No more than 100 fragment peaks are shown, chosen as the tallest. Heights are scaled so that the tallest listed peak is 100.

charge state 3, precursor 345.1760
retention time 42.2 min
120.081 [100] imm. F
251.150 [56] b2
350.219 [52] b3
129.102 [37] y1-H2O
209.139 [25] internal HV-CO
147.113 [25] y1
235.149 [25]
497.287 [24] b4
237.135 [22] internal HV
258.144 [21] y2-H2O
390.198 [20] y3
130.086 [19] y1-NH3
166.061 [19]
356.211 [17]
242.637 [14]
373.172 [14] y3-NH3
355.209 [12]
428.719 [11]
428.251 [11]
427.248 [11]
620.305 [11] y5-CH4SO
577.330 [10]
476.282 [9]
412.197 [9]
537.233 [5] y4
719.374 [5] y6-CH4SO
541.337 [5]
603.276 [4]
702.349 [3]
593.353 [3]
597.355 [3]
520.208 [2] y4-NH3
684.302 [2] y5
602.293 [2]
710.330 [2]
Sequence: IHVFM(ox)NEK, probability 99%
Mods: oxidation on M5
Theoretical neutral mass: 1032.5063 Da
Precursor mass error: -0.1 ppm
Intensity explained: 72%
Bonds covered: 5 of 7
Protein match: WD repeat-containing protein 76 (WDR76, Q9H967)
Precursor neutral mass: 1032.506 Da

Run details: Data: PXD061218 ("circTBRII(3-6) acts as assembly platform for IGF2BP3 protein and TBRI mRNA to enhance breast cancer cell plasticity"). This one is from Homo sapiens. The sample: strain: MDA-MB-231; material: cell lysate; extract: RNA pull-down with biotinylated antisense probe, on-bead tryptic digest. Proteolysis was carried out with trypsin. Fragment spectra were generated by HCD and measured on Orbitrap Exploris 480.